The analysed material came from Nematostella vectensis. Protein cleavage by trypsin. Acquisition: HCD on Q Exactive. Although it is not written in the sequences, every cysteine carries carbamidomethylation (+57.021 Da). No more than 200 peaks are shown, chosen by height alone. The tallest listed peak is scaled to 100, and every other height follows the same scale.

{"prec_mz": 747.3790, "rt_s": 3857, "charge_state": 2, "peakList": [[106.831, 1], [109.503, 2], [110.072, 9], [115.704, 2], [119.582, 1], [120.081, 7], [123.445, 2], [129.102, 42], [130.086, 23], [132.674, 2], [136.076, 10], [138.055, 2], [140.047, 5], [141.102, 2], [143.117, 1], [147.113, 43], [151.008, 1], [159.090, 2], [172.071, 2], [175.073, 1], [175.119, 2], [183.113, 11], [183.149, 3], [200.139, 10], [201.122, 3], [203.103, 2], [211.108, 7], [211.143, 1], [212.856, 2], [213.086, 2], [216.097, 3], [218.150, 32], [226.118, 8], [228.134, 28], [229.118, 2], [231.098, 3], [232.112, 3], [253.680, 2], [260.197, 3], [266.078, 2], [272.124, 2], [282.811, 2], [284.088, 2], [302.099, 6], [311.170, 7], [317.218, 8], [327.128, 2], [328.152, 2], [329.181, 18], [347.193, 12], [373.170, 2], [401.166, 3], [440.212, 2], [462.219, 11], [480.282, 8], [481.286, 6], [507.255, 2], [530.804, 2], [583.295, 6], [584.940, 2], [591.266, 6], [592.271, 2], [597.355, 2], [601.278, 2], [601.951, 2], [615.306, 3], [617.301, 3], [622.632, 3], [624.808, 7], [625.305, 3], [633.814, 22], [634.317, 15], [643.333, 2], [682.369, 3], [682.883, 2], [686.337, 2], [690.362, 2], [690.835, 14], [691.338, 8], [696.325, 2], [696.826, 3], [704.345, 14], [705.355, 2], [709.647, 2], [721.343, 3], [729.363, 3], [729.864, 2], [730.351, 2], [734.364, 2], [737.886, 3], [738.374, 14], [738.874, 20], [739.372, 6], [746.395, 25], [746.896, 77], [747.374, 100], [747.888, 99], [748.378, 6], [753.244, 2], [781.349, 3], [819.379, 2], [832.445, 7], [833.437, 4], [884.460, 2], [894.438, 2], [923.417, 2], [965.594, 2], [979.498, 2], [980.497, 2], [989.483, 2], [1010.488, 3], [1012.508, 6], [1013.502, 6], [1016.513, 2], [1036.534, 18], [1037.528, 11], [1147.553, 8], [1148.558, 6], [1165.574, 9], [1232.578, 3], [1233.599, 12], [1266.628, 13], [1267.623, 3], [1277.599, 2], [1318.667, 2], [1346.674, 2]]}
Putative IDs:
  LNTEGFKLEDEAK, probability 99%
PTMs: none | Precursor mass error: +1.7 ppm | Matched intensity: 55% | Cleavages seen: 11 of 12 | Stretches of unproven order: G5-F6
Peaks accounted for: [(147.11, "y1 +K"), (218.15, "y2 +A"), (347.19, "y3 +E"), (462.22, "y4 +D"), (591.27, "y5 +E"), (704.35, "y6 +L"), (832.45, "y7 +K"), (1036.53, "y9 +GF"), (1165.57, "y10 +E"), (583.30, "y10++"), (1266.63, "y11 +T"), (633.81, "y11++"), (690.84, "y12++ +N"), (228.13, "b2 +LN"), (329.18, "b3 +T"), (1147.55, "b10"), (129.10, "y1-H2O"), (130.09, "y1-NH3"), (201.12, "y2-NH3"), (686.34, "y6-H2O"), (624.81, "y11-H2O++"), (211.11, "b2-NH3"), (311.17, "b3-H2O"), (440.21, "b4-H2O"), (200.14, "a2"), (738.37, "p-H2O++"), (747.37, "p++"), (203.10, "int TE-CO"), (213.09, "int TE-H2O"), (216.10, "int NT"), (231.10, "int TE"), (120.08, "imm(F)"), (592.27, "y5 isotope"), (625.31, "y11-H2O++ isotope"), (634.32, "y11++ isotope"), (691.34, "y12++ isotope"), (705.36, "y6 isotope"), (738.87, "p-H2O++ isotope"), (739.37, "p-H2O++ 2nd isotope"), (1148.56, "b10 isotope"), (1267.62, "y11 isotope")]